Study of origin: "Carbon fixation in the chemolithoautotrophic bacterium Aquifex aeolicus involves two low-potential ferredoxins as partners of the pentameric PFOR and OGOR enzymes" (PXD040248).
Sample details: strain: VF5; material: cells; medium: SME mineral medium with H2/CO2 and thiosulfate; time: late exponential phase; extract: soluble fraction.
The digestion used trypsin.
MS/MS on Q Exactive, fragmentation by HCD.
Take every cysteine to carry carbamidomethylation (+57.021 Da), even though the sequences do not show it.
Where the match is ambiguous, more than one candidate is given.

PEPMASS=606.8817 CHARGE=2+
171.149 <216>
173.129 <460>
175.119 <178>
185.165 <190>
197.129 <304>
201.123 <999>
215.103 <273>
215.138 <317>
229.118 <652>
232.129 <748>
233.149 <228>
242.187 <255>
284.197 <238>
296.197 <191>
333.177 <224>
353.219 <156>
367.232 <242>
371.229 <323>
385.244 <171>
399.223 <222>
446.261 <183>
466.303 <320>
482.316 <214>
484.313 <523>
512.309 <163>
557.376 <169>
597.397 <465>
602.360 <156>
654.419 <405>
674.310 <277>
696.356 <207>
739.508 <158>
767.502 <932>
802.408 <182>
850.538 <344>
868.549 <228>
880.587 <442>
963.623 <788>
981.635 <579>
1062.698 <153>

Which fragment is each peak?
232.129 [y_2 +VN], 333.177 [y_3 +T], 446.261 [y_4 +L], 242.187 [b_2 +LK], 371.229 [b_3 +E], 484.313 [b_4 +L], 597.397 [b_5 +L], 654.419 [b_6 +G], 767.502 [b_7 +L], 880.587 [b_8 +L], 981.635 [b_9 +T], 215.103 [y_2-17], 353.219 [b_3-18], 466.303 [b_4-18], 963.623 [b_9-18], 482.316 [b_9-18^2+], 1062.698 [b_10-18], 739.508 [a_7], 173.129 [internal TV-28], 197.129 [internal LT-18], 201.123 [internal TV], 215.138 [internal LT], 284.197 [internal LLG], 385.244 [internal GLLT]

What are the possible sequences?
1) LKELLGLLTVN, high, 99%

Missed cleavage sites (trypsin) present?
It contains 1, located after K2.

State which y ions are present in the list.
y2, y3 and y4.

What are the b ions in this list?
b2, b3, b4, b5, b6, b7, b8 and b9.